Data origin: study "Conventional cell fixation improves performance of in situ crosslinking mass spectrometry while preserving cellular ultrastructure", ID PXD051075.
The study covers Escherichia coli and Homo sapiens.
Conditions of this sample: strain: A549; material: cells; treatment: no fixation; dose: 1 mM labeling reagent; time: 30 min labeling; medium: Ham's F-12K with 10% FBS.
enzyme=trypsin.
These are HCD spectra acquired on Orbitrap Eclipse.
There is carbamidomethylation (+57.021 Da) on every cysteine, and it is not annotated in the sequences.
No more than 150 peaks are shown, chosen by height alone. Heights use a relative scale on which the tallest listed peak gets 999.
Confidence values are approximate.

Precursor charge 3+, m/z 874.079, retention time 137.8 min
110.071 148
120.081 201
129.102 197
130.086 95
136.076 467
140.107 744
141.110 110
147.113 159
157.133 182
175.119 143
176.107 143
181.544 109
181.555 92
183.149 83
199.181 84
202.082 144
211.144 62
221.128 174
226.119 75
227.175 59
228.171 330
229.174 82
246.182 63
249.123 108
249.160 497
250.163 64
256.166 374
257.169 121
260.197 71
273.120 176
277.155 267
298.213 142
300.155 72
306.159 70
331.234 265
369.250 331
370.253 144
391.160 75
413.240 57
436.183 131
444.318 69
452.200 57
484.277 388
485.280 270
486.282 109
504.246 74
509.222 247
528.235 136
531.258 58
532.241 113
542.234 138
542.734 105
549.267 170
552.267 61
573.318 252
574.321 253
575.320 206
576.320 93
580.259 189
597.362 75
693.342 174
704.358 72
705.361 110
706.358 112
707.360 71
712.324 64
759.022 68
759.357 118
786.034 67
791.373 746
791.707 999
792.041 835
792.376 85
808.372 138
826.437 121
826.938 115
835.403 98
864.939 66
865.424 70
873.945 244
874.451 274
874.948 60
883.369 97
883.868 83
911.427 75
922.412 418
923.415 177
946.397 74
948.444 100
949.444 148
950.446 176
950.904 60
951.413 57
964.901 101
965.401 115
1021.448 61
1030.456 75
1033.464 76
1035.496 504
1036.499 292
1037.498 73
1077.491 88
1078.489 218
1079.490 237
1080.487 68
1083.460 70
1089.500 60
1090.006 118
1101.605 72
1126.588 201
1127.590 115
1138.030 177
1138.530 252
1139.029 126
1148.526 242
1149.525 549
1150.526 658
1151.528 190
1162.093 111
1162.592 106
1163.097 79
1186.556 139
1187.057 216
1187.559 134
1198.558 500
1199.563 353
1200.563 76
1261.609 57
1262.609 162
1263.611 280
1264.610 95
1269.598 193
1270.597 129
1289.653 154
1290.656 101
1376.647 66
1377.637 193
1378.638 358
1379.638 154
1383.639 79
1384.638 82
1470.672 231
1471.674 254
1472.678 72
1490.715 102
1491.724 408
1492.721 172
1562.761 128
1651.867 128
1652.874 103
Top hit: FTPPLEDSCFHYGFNSNYLK(prop)K (prob. 40%); or anything else (prob. 60%)
Observed mass: 2619.215 Da
Peaks accounted for: 147.113 = y(1) +K, 331.234 = y(2) +K(prop), 444.318 = y(3) +L, 1126.588 = y(9), 1289.653 = y(10) +Y, 1089.500 = y(17)^2, 1138.030 = y(18)^2 +P, 759.022 = y(18)^3, 1186.556 = y(19)^2 +P, 791.373 = y(19)^3, 249.123 = b(2) +FT, 129.102 = y(1)-18, 130.086 = y(1)-17, 221.128 = a(2), 110.071 = imm H, 120.081 = imm F, 136.076 = imm Y, 759.357 = y(18)^3 13C, 791.707 = y(19)^3 13C, 792.041 = y(19)^3 13C2, 792.376 = y(19)^3 13C3, 1090.006 = y(17)^2 13C, 1127.590 = y(9) 13C, 1138.530 = y(18)^2 13C, 1139.029 = y(18)^2 13C2, 1187.057 = y(19)^2 13C, 1187.559 = y(19)^2 13C2, 1290.656 = y(10) 13C